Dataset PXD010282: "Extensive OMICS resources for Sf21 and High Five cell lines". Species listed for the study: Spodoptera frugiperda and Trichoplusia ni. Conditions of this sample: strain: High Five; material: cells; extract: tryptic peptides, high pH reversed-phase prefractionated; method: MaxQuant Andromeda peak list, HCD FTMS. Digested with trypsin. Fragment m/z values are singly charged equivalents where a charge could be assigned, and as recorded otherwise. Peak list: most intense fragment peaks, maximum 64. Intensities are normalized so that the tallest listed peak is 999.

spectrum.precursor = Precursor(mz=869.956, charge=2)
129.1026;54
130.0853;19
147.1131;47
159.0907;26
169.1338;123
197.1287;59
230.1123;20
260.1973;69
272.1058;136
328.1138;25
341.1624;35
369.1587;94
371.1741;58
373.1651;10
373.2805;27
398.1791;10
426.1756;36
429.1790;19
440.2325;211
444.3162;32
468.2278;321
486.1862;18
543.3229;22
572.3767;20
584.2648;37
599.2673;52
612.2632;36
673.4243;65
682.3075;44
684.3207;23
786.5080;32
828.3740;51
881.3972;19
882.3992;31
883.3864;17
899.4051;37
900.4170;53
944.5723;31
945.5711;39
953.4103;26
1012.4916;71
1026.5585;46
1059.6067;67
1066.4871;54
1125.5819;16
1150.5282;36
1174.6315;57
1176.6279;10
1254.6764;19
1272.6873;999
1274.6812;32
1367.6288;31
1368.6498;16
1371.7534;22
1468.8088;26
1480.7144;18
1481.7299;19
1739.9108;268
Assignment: C[Pyro-carbamidomethyl]KPVPDDSALTQALLK
Confidence in the match: favoured
Neutral mass: 1737.897 Da
Matched peaks: 147.1131 (y1), 260.1973 (y2), 373.2805 (y3), 444.3162 (y4), 572.3767 (y5), 673.4243 (y6), 786.5080 (y7), 944.5723 (y9), 1059.6067 (y10), 1174.6315 (y11), 272.1058 (b2), 369.1587 (b3), 468.2278 (b4), 953.4103 (b9), 1066.4871 (b10), 584.2648 (b11(2+)), 129.1026 (y1-H2O), 130.0853 (y1-NH3), 341.1624 (a3), 440.2325 (a4), 328.1138 (internal PDD), 486.1862 (internal PDDSA), 599.2673 (internal PDDSAL)